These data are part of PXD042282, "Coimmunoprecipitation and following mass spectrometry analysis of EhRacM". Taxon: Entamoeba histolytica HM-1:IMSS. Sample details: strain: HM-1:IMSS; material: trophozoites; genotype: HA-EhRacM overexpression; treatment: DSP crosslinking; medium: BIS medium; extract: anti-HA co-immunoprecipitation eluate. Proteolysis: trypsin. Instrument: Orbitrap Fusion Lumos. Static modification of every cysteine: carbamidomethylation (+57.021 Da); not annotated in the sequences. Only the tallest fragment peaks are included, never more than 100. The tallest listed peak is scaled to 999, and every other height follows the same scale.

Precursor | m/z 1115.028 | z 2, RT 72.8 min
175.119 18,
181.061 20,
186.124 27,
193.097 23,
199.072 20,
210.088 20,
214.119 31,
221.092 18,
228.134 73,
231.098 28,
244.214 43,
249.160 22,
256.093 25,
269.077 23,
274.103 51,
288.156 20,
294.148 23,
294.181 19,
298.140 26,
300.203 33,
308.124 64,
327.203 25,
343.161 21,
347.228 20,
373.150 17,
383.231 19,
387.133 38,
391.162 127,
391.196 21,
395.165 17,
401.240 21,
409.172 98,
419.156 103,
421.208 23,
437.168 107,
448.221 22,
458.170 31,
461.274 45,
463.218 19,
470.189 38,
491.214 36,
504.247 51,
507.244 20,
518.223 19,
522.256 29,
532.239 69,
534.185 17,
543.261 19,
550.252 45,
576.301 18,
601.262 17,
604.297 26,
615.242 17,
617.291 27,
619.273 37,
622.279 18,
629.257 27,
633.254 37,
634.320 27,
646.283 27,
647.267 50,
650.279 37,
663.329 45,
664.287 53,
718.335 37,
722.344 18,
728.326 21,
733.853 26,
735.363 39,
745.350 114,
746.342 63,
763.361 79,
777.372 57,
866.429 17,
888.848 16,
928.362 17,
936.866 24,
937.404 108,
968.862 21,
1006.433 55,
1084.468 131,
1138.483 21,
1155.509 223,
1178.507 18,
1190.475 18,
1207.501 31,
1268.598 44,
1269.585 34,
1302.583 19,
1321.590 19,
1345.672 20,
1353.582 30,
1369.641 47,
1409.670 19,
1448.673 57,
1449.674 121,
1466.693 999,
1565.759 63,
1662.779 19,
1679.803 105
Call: ESGYINVPTIAFCNSDNSLK
Confidence: very high, 99%
Calculated monoisotopic mass: 2228.0419 Da
Explained intensity: 70%
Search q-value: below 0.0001
Taxon: Entamoeba histolytica
Measured neutral mass: 2228.041 Da
Marked peaks:
internal-NV-CO: 186.12
internal-GY-CO: 193.10
b2-H2O: 199.07
internal-NV: 214.12
internal-GY: 221.09
internal-IN: 228.13
b3-H2O: 256.09
b3: 274.10
internal-SGY: 308.12
internal-INV: 327.20
y3: 347.23
internal-PTIA: 383.23
internal-YIN: 391.20
a4: 409.17
b4-H2O: 419.16
internal-SGYI: 421.21
b4: 437.17
internal-GYIN: 448.22
y4: 461.27
a5: 522.26
b5-H2O: 532.24
b5: 550.25
y5: 576.30
b6-H2O: 646.28
b6-NH3: 647.27
y6: 663.33
b6: 664.29
y13++: 733.85
a7: 735.36
b7-H2O: 745.35
b7-NH3: 746.34
b7: 763.36
y7: 777.37
y8: 937.40
y9: 1084.47
y10-NH3: 1138.48
y10: 1155.51
y11: 1268.60
y12: 1369.64
y13-H2O: 1448.67
y13-NH3: 1449.67
y13: 1466.69
y14: 1565.76
y15-NH3: 1662.78
y15: 1679.80